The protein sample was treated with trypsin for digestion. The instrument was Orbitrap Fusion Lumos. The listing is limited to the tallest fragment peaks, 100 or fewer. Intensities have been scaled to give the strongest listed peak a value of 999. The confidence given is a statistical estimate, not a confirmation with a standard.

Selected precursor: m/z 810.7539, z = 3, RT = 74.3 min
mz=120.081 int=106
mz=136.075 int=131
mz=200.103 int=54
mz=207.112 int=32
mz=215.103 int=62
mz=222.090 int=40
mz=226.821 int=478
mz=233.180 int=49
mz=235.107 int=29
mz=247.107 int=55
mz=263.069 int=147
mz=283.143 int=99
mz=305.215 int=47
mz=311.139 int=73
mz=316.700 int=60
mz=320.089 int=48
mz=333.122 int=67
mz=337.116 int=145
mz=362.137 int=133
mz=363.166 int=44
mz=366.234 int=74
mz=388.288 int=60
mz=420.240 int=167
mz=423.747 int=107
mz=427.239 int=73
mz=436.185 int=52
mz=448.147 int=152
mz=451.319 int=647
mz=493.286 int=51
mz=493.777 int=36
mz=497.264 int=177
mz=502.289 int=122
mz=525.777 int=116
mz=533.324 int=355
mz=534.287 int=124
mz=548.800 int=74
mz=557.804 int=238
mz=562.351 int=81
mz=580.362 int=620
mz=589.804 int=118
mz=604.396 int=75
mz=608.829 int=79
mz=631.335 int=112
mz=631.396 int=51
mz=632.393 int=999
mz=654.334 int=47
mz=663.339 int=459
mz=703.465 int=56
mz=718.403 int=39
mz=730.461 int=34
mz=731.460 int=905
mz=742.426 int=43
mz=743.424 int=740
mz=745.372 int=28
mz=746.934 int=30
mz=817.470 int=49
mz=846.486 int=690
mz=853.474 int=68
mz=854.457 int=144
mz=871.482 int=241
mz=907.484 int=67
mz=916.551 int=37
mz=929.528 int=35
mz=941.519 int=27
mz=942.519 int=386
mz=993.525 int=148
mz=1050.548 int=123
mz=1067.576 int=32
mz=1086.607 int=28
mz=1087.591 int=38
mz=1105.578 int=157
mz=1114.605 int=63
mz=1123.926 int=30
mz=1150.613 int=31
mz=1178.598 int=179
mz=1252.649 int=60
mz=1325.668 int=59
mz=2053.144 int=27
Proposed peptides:
1. (+304.21)-DLVVDM(+15.99)GQFYAQYEK(+304.21) (99%)
PTMs: a TMTpro tag on the N-terminus, oxidation on M6 and a TMTpro tag on K15
Formula: C98[13C]14H170N20[15N]4O33S
Mass error: -1.4 ppm
Cleavages seen: 14 of 14
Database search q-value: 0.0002
Order taken from the database: none
Marked peaks: 451.319 is y(1), 580.362 is y(2), 743.424 is y(3), 871.482 is y(4), 942.519 is y(5), 1105.578 is y(6), 1252.649 is y(7), 420.240 is b(1), 533.324 is b(2), 632.393 is b(3), 731.460 is b(4), 846.486 is b(5), 993.525 is b(6), 1050.548 is b(7), 1178.598 is b(8), 1325.668 is b(9), 562.351 is y(2)-H2O, 853.474 is y(4)-H2O, 854.457 is y(4)-NH3, 427.239 is y(4)-H2O^2+, 929.528 is b(6)-CH4SO, 1114.605 is b(8)-CH4SO, 604.396 is a(3), 703.465 is a(4), 1150.613 is a(8), 200.103 is internal-AQ, 207.112 is internal-YA-CO, 215.103 is internal-VD, 235.107 is internal-YA, 263.069 is internal-DM(+15.99), 283.143 is internal-FY-CO, 311.139 is internal-FY, 320.089 is internal-DM(+15.99)G, 333.122 is internal-M(+15.99)GQ, 362.137 is internal-VDM(+15.99), 363.166 is internal-YAQ, 448.147 is internal-DM(+15.99)GQ, 120.081 is imm(F), 136.075 is imm(Y), 305.215 is intact tag